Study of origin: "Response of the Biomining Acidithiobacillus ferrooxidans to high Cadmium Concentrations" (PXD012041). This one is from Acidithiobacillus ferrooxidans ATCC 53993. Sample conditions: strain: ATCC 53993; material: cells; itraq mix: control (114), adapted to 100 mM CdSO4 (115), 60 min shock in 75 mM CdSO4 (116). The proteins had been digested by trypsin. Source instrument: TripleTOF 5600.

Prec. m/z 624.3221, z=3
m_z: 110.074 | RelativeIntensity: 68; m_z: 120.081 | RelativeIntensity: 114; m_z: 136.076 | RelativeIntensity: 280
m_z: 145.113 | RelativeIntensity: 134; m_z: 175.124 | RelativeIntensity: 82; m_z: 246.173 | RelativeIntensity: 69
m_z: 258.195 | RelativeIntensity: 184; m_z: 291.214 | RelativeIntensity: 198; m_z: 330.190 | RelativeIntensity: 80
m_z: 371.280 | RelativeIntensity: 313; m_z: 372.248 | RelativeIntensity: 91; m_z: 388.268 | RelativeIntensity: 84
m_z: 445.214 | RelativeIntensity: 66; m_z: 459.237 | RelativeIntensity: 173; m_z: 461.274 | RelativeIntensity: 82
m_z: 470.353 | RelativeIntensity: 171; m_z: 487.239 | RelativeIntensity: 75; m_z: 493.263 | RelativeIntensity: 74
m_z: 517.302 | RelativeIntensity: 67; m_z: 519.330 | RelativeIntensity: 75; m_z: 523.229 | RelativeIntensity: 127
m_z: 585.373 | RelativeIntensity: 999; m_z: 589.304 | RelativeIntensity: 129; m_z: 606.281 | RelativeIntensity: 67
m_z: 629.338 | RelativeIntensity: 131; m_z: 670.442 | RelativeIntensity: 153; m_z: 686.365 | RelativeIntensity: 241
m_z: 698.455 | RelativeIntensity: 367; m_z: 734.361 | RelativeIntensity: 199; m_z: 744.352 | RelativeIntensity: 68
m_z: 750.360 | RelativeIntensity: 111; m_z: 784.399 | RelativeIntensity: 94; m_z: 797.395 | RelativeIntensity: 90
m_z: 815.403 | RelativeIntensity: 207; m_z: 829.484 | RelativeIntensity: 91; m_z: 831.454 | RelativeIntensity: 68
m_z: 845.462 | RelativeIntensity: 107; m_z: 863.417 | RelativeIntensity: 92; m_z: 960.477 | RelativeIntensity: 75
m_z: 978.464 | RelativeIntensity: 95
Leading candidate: [iTRAQ4plex]-LIVDLMYEGGISNM[Oxidation]R
Confidence: 0.65
Alternative assignments: [iTRAQ4plex]-LIVDLM[Oxidation]YEGGISNMR (confidence 0.30)
Positional isomers that this scan does not fully resolve.
Species: Acidithiobacillus ferrooxidans; Measured neutral mass: 1869.944 Da
Explained peaks for the first candidate: 136.08: Y immonium; 258.20: b1; 371.28: b2; 470.35: b3; 523.23: y4; 585.37: b4; 629.34: y6-CH4SO; 698.46: b5; 750.36: y7; 815.40: y8-CH4SO; 829.48: b6; 978.46: y9-CH4SO